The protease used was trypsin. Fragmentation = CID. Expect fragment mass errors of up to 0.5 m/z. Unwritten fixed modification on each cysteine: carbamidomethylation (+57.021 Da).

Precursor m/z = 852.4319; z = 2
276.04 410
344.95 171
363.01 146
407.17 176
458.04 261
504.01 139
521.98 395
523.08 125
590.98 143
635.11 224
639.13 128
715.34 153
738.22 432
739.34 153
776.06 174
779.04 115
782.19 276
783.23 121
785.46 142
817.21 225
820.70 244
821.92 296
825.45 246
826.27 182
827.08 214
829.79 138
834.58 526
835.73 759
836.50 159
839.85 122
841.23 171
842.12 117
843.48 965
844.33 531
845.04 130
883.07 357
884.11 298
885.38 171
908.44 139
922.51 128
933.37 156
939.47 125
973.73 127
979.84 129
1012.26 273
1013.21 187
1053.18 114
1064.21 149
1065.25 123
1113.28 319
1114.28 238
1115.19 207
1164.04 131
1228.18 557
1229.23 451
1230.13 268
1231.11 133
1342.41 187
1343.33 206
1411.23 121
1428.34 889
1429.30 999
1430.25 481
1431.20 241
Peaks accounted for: 407.17: y3, 521.98: y4, 635.11: y5, 782.19: y6, 883.07: y7, 1012.26: y8, 1113.28: y9, 1228.18: y10, 1428.34: y12, 276.04: b2, 363.01: b3, 590.98: b5, 504.01: y4-H2O, 344.95: b3-H2O, 458.04: b4-H2O, 843.48: precursor-H2O++, 523.08: y4 isotope, 783.23: y6 isotope, 1013.21: y8 isotope, 1114.28: y9 isotope, 1229.23: y10 isotope
Matches:
1) FQSIDTETFLDFLK 0.99
Mods: none; Calculated monoisotopic mass: 1702.8454 Da; Share of listed intensity explained: 41%; Cleavages seen: 10 of 13; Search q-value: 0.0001